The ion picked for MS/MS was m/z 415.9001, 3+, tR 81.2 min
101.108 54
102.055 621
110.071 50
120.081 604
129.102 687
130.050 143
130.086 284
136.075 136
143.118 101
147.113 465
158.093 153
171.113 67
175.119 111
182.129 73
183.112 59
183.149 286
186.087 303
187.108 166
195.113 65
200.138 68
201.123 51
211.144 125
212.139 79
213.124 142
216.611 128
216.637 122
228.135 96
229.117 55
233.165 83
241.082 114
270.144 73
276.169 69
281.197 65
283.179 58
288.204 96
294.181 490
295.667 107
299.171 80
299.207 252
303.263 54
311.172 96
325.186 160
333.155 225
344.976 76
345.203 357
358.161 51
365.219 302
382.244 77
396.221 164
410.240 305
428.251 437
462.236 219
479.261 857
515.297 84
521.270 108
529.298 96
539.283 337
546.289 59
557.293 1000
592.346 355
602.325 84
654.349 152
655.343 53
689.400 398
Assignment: KAVEEPLNAFK, probability 99%
Mods: none | Chemical formula: C57H92N14O17 | Calculated mass: 1244.6765 Da | Precursor error: +1.6 ppm | Explained intensity: 81% | Backbone bonds with an ion: 9 of 10 | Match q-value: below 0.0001 | Source protein: Leukocyte surface antigen CD47 (CD47, Q08722) | Location: 304-314 | Species: Homo sapiens | Residues whose order the peaks leave open: K1-A2
Fragment matches: 147.113 y1+ +K; 294.181 y2+ +F; 365.219 y3+ +A; 183.112 y3++; 479.261 y4+ +N; 592.346 y5+ +L; 689.400 y6+ +P; 345.203 y6++; 200.138 b2+ +KA; 299.207 b3+ +V; 428.251 b4+ +E; 557.293 b5+ +E; 654.349 b6+ +P; 129.102 y1-H2O+; 130.086 y1-NH3+; 276.169 y2-H2O+; 462.236 y4-NH3+; 182.129 b2-H2O+; 281.197 b3-H2O+; 410.240 b4-H2O+; 539.283 b5-H2O+; 270.144 b5-H2O++; 101.108 a1+; 529.298 a5+; 143.118 AV-CO internal; 158.093 NA-CO internal; 171.113 AV internal; 183.149 PL-CO internal; 186.087 NA internal; 201.123 VE-CO internal; 211.144 PL internal; 228.135 LN internal; 229.117 VE internal; 299.171 LNA internal; 325.186 PLN internal; 333.155 NAF internal; 358.161 VEE internal; 102.055 immonium E; 120.081 immonium F

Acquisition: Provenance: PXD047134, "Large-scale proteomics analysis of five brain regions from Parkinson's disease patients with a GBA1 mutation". The sample derives from Homo sapiens. Recorded for this sample: material: brain tissue; clinical group: control. The digest was prepared with trypsin. MS2 spectra: HCD, acquired on Q Exactive HF.